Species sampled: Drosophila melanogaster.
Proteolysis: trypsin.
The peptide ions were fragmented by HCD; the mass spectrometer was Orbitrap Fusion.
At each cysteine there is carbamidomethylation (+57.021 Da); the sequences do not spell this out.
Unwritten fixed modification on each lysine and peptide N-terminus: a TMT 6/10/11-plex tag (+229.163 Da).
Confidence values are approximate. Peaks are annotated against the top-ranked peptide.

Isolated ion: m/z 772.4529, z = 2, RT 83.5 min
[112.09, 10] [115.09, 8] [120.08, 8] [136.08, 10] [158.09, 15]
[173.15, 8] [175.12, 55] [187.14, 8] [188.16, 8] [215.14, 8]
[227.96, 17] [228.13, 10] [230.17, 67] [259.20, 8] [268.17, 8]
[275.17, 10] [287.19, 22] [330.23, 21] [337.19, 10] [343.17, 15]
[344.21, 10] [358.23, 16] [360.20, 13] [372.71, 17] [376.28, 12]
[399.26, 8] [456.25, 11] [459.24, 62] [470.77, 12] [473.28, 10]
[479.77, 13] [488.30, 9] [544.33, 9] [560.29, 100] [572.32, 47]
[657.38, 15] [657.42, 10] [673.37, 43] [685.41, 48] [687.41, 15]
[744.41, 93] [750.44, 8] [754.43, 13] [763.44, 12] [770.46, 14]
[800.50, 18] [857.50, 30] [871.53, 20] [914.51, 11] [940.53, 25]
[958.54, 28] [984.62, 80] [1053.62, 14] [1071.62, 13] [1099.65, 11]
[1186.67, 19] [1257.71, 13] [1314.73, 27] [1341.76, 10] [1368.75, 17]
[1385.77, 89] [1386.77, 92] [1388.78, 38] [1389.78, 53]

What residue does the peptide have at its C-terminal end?
The residue is arginine (R).

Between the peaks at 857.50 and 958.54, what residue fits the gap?
The difference is 101.04, which corresponds to threonine (T), residue mass 101.05.

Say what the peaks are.
175.12 (y1+), 360.20 (y4+), 473.28 (y5+), 687.41 (y7+), 344.21 (y7++), 800.50 (y8+), 871.53 (y9+), 984.62 (y10+), 1099.65 (y11+), 1186.67 (y12+), 1257.71 (y13+), 287.19 (b1+), 358.23 (b2+), 560.29 (b4+), 673.37 (b5+), 744.41 (b6+), 857.50 (b7+), 958.54 (b8+), 1071.62 (b9+), 158.09 (y1-NH3+), 343.17 (y4-NH3+), 456.25 (y5-NH3+), 940.53 (b8-H2O+), 1053.62 (b9-H2O+), 259.20 (a1+), 330.23 (a2+), 763.44 (parent-H2O++), 187.14 (internal-IT-CO), 215.14 (internal-IT), 228.13 (internal-LGG), 399.26 (internal-LAIT), 112.09 (imm R-NH3), 230.17 (tag ion)

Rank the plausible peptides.
#1 GASDLAITLLGGAR, 99%

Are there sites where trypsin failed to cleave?
None.

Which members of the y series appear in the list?
y1, y4, y5, y7, y8, y9, y10, y11, y12 and y13.

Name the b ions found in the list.
b1, b2, b4, b5, b6, b7, b8 and b9.